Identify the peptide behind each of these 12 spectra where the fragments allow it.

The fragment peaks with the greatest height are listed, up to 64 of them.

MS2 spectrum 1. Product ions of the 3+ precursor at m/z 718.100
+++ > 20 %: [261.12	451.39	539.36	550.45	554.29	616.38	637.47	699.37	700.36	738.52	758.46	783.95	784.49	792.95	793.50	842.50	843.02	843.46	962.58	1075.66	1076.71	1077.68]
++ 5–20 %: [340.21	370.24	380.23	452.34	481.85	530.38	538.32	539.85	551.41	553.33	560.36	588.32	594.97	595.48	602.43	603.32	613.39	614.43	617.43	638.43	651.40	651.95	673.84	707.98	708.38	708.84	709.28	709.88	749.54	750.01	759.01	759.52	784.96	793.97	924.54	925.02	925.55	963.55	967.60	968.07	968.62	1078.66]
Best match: [iTRAQ8plex]-ALMLTAGLPELTSVK[iTRAQ8plex]
Assignment confidence: 0.90
Share of listed intensity explained: 38%
Organism: Mus musculus
Peptide ends: one end was not made by the enzyme
Stretches of unproven order: A1-G7, P9-L11
Interpreted peaks:
  451.39 y1
  452.34 y1 isotope
  481.85 b7^2+
  538.32 b8^2+
  539.36 y7^2+
  550.45 y2
  551.41 y2 isotope
  602.43 b3-H2O
  637.47 y3
  638.43 y3 isotope
  707.98 b11^2+
  738.52 y4
  842.50 b14-H2O^2+
  962.58 b7
  963.55 b7 isotope
  1075.66 b8
  1076.71 b8 isotope
  1077.68 y7
  1078.66 y7 isotope

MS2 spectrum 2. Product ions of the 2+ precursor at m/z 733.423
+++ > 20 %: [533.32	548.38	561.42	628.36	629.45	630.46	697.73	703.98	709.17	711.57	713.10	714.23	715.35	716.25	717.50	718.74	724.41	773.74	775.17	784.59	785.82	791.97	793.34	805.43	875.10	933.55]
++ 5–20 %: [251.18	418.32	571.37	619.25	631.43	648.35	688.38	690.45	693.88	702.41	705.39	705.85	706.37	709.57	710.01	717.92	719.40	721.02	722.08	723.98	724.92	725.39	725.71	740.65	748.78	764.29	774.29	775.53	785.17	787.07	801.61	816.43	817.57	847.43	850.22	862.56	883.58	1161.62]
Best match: [iTRAQ8plex]-LN[Deamidated]DAQAPK[iTRAQ8plex]
Assignment confidence: 0.99
Share of listed intensity explained: 15%
Organism: Staphylococcus aureus
Stretches of unproven order: P7-K8
Interpreted peaks:
  418.32 b1
  533.32 b2
  548.38 y2
  619.25 y3
  648.35 b3
  702.41 b4-NH3
  719.40 b4
  724.41 parent-H2O^2+
  847.43 b5
  933.55 y6

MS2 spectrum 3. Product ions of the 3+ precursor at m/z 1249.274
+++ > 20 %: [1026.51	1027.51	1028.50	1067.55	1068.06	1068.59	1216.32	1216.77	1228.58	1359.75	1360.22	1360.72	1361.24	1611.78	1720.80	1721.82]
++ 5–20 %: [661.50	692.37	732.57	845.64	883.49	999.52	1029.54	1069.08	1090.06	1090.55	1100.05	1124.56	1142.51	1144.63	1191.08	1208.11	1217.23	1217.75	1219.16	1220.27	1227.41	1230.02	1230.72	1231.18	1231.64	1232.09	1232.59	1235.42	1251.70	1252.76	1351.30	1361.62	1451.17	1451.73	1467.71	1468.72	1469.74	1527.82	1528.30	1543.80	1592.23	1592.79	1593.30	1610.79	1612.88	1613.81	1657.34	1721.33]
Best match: [iTRAQ8plex]-GSLVALGFSDGQEARPEDIGWLN[Deamidated]GYNETTGER as its M+2 isotope
Assignment confidence: 0.80
Interpreted peaks:
  661.50 b4
  692.37 y6
  732.57 b5
  845.64 b6
  1026.51 y9
  1067.55 b18^2+
  1090.06 y19^2+
  1124.56 b19^2+ or y10-NH3
  1251.70 b10
  1252.76 b10 isotope
  1359.75 b23^2+
  1592.79 y14-H2O
  1610.79 y14
  1720.80 b30^2+

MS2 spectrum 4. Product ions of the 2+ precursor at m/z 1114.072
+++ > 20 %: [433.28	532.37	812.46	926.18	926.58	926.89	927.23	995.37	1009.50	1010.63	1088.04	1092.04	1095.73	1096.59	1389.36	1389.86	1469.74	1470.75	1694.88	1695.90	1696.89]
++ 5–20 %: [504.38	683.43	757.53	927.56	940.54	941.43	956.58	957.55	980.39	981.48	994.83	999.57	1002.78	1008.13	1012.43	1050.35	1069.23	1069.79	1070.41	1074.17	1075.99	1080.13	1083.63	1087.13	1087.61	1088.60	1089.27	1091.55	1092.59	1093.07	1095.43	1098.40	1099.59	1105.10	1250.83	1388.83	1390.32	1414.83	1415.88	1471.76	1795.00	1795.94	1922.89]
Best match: [iTRAQ8plex]-QVPQPSSASLDEYTLMR as its M+1 isotope
Assignment confidence: 0.98
Share of listed intensity explained: 35%
Organism: Mus musculus
Stretches of unproven order: P3-Q4, P5-S6, S7-D11, Y13-R17
Interpreted peaks:
  433.28 b1
  504.38 a2
  532.37 b2
  683.43 y5
  757.53 b4
  812.46 y6
  941.43 b6
  1010.63 b7-H2O
  1414.83 b11
  1415.88 b11 isotope
  1469.74 y13
  1694.88 y15
  1695.90 y15 isotope

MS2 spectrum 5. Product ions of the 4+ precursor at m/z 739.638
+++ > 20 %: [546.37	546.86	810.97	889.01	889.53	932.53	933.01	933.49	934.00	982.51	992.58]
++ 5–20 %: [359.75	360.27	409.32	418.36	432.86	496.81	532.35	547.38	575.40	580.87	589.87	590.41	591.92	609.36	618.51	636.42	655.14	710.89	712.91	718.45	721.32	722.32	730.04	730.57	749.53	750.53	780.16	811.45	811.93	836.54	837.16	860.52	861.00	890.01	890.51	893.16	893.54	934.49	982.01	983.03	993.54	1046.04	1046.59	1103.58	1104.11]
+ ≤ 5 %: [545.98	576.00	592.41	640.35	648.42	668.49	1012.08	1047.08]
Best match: [iTRAQ8plex]-LSLMDQVSGVEAFLQVSQPPDPHR as its M+1 isotope
Assignment confidence: 0.80
Interpreted peaks:
  359.75 y6^2+
  409.32 y3
  418.36 b1
  496.81 b6^2+
  546.37 b7^2+
  589.87 b8^2+
  618.51 b3
  710.89 y12^2+
  718.45 y6
  749.53 b4
  750.53 b4 isotope
  810.97 y14^2+
  836.54 a5
  860.52 y15^2+
  889.01 y16^2+
  932.53 y17^2+
  933.49 y8
  982.01 y18^2+
  992.58 b6
  993.54 b6 isotope
  1103.58 y20^2+

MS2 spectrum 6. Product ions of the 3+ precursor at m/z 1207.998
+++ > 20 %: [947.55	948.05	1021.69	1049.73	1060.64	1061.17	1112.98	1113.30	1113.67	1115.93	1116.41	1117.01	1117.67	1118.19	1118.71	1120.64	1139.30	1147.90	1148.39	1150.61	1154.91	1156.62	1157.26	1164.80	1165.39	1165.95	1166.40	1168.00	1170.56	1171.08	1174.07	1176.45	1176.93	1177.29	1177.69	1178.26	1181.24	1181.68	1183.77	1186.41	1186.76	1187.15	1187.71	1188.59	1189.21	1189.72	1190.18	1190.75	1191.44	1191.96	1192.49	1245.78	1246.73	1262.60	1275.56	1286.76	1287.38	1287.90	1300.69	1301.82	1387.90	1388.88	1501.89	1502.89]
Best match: [iTRAQ8plex]-M[Oxidation]ALNLWPVPHGLEDLLNPIGVTGSNPNK[iTRAQ8plex] as its M+1 isotope
Assignment confidence: 0.80
Interpreted peaks:
  947.55 b14^2+
  1021.69 y7
  1049.73 b6
  1060.64 b16^2+
  1117.67 b17^2+
  1120.64 y8
  1245.78 b8
  1246.73 b8 isotope
  1286.76 y22^2+
  1300.69 b21^2+
  1387.90 y11
  1388.88 y11 isotope
  1501.89 y12
  1502.89 y12 isotope

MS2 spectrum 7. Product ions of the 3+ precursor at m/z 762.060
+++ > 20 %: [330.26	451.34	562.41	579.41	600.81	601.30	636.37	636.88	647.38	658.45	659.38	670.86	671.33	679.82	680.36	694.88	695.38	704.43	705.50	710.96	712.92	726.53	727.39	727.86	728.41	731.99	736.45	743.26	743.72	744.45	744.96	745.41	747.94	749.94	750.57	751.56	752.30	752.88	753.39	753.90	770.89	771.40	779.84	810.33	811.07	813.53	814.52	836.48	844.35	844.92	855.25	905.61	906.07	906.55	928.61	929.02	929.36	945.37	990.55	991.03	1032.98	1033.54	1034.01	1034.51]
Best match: [iTRAQ8plex]-SSEDLSNYASISFQK[iTRAQ8plex]
Assignment confidence: 0.90
Share of listed intensity explained: 23%
Organism: Mus musculus
Stretches of unproven order: S1-L5, S6-Y8, Q14-K15
Interpreted peaks:
  451.34 y1 or a2
  562.41 y2-NH3
  579.41 y2
  600.81 b8^2+
  636.37 b9^2+
  679.82 b10^2+
  695.38 a4
  726.53 y3
  736.45 b11^2+
  779.84 b12^2+
  813.53 y4
  814.52 y4 isotope
  836.48 b5

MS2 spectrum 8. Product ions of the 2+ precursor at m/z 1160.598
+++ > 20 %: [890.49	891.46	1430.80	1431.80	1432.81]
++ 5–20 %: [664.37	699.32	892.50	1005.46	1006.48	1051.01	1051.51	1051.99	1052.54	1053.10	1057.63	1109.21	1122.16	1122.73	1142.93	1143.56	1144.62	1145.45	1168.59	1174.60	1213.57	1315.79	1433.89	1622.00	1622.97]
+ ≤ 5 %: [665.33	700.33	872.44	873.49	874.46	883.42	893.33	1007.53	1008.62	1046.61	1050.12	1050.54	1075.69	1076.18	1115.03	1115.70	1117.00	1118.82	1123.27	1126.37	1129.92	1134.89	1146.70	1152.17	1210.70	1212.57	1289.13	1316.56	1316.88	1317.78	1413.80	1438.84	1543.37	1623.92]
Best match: GLHEFDALK[iTRAQ8plex]DPEVNEFR
Assignment confidence: 0.80
Interpreted peaks:
  664.37 y5
  665.33 y5 isotope
  699.32 b6
  700.33 b6 isotope
  872.44 y7-H2O
  883.42 b8
  890.49 y7
  891.46 y7 isotope
  1005.46 y8
  1006.48 y8 isotope
  1315.79 b9
  1413.80 b10-NH3
  1430.80 b10
  1431.80 b10 isotope
  1622.00 y11

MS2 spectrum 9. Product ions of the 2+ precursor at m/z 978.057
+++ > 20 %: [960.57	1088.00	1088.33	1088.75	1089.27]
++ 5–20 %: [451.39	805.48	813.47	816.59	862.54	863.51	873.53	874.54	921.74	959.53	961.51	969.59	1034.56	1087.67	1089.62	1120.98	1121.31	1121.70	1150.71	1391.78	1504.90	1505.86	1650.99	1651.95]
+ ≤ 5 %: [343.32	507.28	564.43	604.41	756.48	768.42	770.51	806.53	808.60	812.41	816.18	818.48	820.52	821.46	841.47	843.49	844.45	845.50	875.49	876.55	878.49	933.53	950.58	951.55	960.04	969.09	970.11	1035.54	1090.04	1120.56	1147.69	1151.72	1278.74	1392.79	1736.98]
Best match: [iTRAQ8plex]-GNTLDNDIMLIK[iTRAQ8plex]
Assignment confidence: 0.75
Interpreted peaks:
  451.39 y1
  564.43 y2
  805.48 b5
  806.53 b5 isotope
  808.60 y4
  921.74 y5
  969.09 parent-H2O^2+
  1034.56 b7
  1035.54 b7 isotope
  1147.69 b8
  1150.71 y7
  1151.72 y7 isotope
  1278.74 b9
  1391.78 b10
  1392.79 b10 isotope
  1504.90 b11
  1505.86 b11 isotope

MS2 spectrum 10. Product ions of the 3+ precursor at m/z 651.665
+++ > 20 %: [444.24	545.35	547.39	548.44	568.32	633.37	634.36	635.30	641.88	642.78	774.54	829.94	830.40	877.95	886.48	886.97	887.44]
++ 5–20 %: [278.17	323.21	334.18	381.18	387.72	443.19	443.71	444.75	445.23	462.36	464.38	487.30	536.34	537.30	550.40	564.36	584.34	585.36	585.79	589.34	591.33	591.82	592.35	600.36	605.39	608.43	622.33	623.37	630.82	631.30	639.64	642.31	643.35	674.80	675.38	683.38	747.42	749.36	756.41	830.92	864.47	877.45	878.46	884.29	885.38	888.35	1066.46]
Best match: [iTRAQ8plex]-TTPAVLDSDGSYFLY
Assignment confidence: 0.90
Share of listed intensity explained: 20%
Peptide ends: one end was not made by the enzyme
Stretches of unproven order: T1-A4, D7-S8, Y12-F13
Interpreted peaks:
  545.35 b8^2+
  605.39 y4
  631.30 b10^2+
  674.80 b11^2+
  675.38 b4
  749.36 y6
  756.41 b12^2+ or b5-H2O
  774.54 b5
  829.94 b13^2+
  864.47 y7
  886.48 b14^2+
  1066.46 y9

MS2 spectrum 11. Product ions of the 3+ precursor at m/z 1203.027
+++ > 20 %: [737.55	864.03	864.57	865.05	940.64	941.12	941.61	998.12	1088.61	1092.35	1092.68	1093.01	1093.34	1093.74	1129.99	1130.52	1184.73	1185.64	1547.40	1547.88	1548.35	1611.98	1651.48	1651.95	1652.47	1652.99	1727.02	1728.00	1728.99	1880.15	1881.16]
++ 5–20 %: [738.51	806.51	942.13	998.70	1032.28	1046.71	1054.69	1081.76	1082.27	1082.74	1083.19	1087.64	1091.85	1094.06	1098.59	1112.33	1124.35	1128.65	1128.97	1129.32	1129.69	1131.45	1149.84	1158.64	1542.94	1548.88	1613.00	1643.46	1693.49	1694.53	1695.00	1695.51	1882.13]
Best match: [iTRAQ8plex]-NGFIQSLK[iTRAQ8plex]DDPSVSK[iTRAQ8plex]EILAEAK[iTRAQ8plex] as its M+1 isotope
Assignment confidence: 0.55
Also possible: [iTRAQ8plex]-N[Deamidated]GFIQSLK[iTRAQ8plex]DDPSVSK[iTRAQ8plex]EILAEAK[iTRAQ8plex] - 0.05
Either deamidation, or the instrument picked a heavier isotope.
Interpreted peaks for the leading candidate:
  806.51 b9^2+
  864.03 b10^2+
  864.57 b5
  940.64 y12^2+
  998.12 y13^2+
  1542.94 b20^2+
  1611.98 b9
  1613.00 b9 isotope
  1727.02 b10
  1728.00 b10 isotope
  1880.15 y12
  1881.16 y12 isotope

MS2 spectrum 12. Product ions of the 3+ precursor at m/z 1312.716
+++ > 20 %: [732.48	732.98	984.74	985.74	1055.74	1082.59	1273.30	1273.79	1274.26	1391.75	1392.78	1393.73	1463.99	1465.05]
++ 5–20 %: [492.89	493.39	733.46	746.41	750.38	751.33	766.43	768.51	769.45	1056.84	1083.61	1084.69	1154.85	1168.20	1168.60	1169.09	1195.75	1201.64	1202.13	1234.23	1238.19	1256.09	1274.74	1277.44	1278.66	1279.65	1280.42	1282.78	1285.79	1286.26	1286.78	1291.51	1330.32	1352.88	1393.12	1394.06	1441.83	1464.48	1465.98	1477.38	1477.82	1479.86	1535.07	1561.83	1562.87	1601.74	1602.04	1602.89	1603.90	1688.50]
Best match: [iTRAQ8plex]-TEADTEQQALPLPDLAEQFAPPDVAPPLLIK[iTRAQ8plex]
Assignment confidence: 0.90
Share of listed intensity explained: 41%
Organism: Mus musculus
Stretches of unproven order: T1-A9, P11-L12, P13-F19, P22-D23, P26-K31
Interpreted peaks:
  492.89 y6^2+
  732.48 y11^2+
  984.74 y6
  985.74 y6 isotope
  1055.74 y7
  1056.84 y7 isotope
  1154.85 y8
  1168.60 y19^2+
  1201.64 b19^2+
  1273.30 y21^2+
  1278.66 b9
  1279.65 b9 isotope
  1285.79 b21^2+
  1391.75 b10 or b23^2+
  1463.99 y11
  1535.07 y12
  1601.74 b12

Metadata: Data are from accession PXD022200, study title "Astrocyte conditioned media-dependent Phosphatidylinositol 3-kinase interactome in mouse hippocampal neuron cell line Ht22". Organism: Mus musculus. The study asks which proteins bind neuronal PI3K in response to astrocyte-secreted signals. Conditions of this sample: strain: Ht22; material: cells; extract: PI3K p85 immunoprecipitate; mixed channels: astrocyte conditioned media x3, cell-free media x3, blocking-peptide negative control. Proteolytic enzyme: trypsin. Instrument used: Orbitrap Fusion. Fragmentation used: CID. Fragment m/z values are accurate only to about 0.5.